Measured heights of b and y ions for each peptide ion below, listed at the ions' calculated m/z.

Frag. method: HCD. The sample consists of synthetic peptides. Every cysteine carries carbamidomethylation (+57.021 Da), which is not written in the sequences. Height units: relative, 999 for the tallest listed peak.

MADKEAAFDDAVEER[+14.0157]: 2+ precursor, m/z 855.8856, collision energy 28
189.135  100 = y1
203.085  60 = b2
318.112  140 = b3
318.177  170 = y2
446.207  180 = b4
447.220  80 = y3
546.288  30 = y4
575.249  420 = b5
617.325  200 = y5
646.286  300 = b6
697.333  320 = y12(2+)
717.324  270 = b7
732.352  220 = y6
754.847  250 = y13(2+)
790.365  130 = y14(2+)
847.379  450 = y7
864.392  110 = b8
979.419  70 = b9
994.448  679 = y8
1065.485  719 = y9
1094.446  70 = b10
1136.522  999 = y10
1265.564  679 = y11
1393.659  80 = y12
1508.686  20 = y13

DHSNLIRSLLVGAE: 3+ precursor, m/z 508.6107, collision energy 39
148.060  999 = y1
219.098  170 = y2
253.093  639 = b2
276.119  40 = y3
340.125  80 = b3
418.722  100 = b7(2+)
454.168  40 = b4
462.238  440 = b8(2+)
518.780  380 = b9(2+)
567.252  40 = b5
575.322  230 = b10(2+)
624.857  20 = b11(2+)
653.367  30 = b12(2+)
680.336  10 = b6
923.469  40 = b8
1036.553  110 = b9
1149.637  60 = b10
1305.727  10 = b12

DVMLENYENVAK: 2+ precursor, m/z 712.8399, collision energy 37
147.113  170 = y1
215.103  999 = b2
218.150  210 = y2
317.218  120 = y3
346.143  310 = b3
431.261  200 = y4
560.304  160 = y5
723.367  170 = y6
837.410  270 = y7
966.453  270 = y8
1079.537  190 = y9
1210.577  30 = y10

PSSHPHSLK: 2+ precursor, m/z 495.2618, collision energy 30
147.113  490 = y1
185.092  200 = b2
260.197  80 = y2
347.229  200 = y3
365.667  80 = b7(2+)
403.219  180 = y7(2+)
409.183  420 = b4
446.735  250 = y8(2+)
581.341  999 = y5
718.399  170 = y6
805.432  420 = y7
843.411  100 = b8
892.464  509 = y8